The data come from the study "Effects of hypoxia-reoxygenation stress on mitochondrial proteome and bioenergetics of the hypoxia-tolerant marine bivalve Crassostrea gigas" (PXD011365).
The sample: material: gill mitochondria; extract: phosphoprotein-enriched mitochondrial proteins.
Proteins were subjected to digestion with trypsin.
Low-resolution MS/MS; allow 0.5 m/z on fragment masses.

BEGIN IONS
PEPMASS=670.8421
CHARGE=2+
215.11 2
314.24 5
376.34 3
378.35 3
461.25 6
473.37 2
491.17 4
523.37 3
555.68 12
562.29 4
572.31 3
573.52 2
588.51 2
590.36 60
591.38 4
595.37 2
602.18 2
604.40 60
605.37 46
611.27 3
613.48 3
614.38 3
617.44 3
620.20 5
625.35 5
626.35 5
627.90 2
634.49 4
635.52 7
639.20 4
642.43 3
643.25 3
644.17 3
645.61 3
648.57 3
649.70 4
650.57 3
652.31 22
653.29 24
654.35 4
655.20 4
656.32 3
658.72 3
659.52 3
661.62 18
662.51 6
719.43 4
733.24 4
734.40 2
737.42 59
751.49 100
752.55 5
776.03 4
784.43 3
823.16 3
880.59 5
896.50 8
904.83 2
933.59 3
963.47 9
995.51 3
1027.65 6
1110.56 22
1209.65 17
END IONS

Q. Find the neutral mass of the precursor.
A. The neutral mass is 1339.670 Da, from (m/z − 1.00728) × 2.

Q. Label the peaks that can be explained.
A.
y3	378.35
y5	604.40
y6	751.49
y7	880.59
y8	1027.65
b2	215.11
b3	314.24
b4	461.25
b5	590.36
b6	737.42
b8	963.47
b9	1110.56
b10	1209.65
b5-18	572.31
b6-18	719.43
prec-18^2	661.62
b5 M+1	591.38
y6 M+1	752.55

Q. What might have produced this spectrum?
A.
1. DVVFEFPEFVL 0.99